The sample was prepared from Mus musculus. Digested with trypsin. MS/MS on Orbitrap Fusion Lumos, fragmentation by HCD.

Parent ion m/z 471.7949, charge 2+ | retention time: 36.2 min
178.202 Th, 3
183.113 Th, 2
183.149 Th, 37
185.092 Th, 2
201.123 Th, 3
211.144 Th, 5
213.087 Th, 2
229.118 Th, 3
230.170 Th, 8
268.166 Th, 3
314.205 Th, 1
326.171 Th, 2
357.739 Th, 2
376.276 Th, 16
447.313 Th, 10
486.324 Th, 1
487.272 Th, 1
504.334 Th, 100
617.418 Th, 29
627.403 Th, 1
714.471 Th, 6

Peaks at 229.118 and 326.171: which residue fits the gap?
With a residue mass of 97.053, proline (P) matches the gap of 97.053.

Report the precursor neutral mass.
The neutral mass is 941.575 Da, from (m/z − 1.00728) × 2.

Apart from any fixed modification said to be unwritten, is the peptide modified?
Yes, this peptide carries a TMT 6/10/11-plex tag on K7.

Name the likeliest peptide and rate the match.
LDPIGAK[+229.1629] (confident)

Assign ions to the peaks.
int(PI-CO) = 183.149; int(DP-CO) = 185.092; a2 = 201.123; int(PI) = 211.144; int(DP) = 213.087; b2 = 229.118; tag ion = 230.170; int(PIG) = 268.166; b3 = 326.171; y5++ = 357.739; y1 = 376.276; y2 = 447.313; y3-H2O = 486.324; y3 = 504.334; y4 = 617.418; y5 = 714.471

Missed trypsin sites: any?
The peptide contains none.

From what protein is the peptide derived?
GrpE protein homolog 1, mitochondrial (Grpel1, Q99LP6), residues 163 to 169.

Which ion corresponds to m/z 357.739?
The signal at m/z 357.739 corresponds to y5++, namely the last 5 residues (PIGAK), charge 2+.

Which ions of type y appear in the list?
y1, y2, y3, y4 and y5.